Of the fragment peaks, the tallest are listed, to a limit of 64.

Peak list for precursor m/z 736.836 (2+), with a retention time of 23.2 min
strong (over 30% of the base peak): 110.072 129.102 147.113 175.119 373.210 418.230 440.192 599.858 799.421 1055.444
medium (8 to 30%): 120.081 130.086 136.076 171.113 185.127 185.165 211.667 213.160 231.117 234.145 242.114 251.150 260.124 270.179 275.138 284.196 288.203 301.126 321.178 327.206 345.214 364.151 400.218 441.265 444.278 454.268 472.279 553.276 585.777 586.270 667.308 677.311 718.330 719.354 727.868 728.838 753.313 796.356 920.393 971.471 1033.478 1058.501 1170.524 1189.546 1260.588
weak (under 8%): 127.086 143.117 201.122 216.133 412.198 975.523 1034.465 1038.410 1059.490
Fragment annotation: y1+ +K at 147.113, y2+ +S at 234.145, y3+ +S at 321.178, y4+ +P at 418.230, y7+ +SGD at 677.311, y9+ +NE at 920.393, y10+ +L at 1033.478, y11+ +H at 1170.524, y11++ at 585.777, b3+ +[Delta:H(2)C(2)]-EFH at 440.192, b4+ +L at 553.276, b6+ +NE at 796.356, b9+ +SGD at 1055.444, y1-H2O+ at 129.102, y1-NH3+ at 130.086, y2-H2O+ at 216.133, y4-H2O+ at 400.218, b9-NH3+ at 1038.410, a2+ at 275.138, a3+ at 412.198, internal-HL at 251.150, imm H at 110.072, imm F at 120.081
Peptide call: [Delta:H(2)C(2)]-EFHLNESGDPSSK
Posterior probability: 0.85
Close rivals: none in contention
Modifications: an acetaldehyde adduct on the N-terminus | Calculated mass: 1471.6579 Da | Matched intensity: 46% | Bonds covered: 8 of 12 | Order taken from the database: E1-F2, N5-E6, S7-D9

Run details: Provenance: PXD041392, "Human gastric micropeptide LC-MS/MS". The sample comes from Homo sapiens. Experimental condition: extract: 3-10 kDa ultrafiltration fraction. Digested with trypsin. Fragmentation was carried out by HCD, with Orbitrap Fusion Lumos as the instrument.